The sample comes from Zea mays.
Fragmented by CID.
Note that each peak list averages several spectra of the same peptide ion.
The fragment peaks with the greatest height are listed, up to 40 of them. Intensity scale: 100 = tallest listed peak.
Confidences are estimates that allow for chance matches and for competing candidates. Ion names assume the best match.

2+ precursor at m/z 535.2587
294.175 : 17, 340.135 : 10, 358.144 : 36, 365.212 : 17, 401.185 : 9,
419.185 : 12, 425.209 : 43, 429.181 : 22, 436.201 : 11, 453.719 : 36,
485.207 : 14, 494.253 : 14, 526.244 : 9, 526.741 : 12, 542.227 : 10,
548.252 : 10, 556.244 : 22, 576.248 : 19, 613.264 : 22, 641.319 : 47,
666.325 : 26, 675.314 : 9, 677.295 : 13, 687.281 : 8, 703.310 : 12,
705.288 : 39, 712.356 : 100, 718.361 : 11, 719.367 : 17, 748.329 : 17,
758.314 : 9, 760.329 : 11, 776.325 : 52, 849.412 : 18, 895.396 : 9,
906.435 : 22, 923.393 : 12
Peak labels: 294.175 (y(2)), 365.212 (y(3)), 494.253 (y(4)), 641.319 (y(5)), 712.356 (y(6)), 849.412 (y(7)), 425.209 (y(7)++), 906.435 (y(8)), 453.719 (y(8)++), 358.144 (b(3)), 429.181 (b(4)), 576.248 (b(5)), 705.288 (b(6)), 776.325 (b(7)), 923.393 (b(8)), 340.135 (b(3)-H2O), 687.281 (b(6)-H2O), 758.314 (b(7)-H2O), 401.185 (a(4)), 548.252 (a(5)), 677.295 (a(6)), 748.329 (a(7)), 895.396 (a(8)), 526.244 (parent-H2O++), 526.741 (parent-NH3++), 419.185 (int(AFEA)), 485.207 (int(HAFE))
Likeliest peptide: YGHAFEAFK
Confidence in the match: very high
Runners-up: none
Chemical formula: C52H68N12O13; Monoisotopic mass: 1068.5029 Da; Bond coverage: 8 of 8; Order taken from the database: none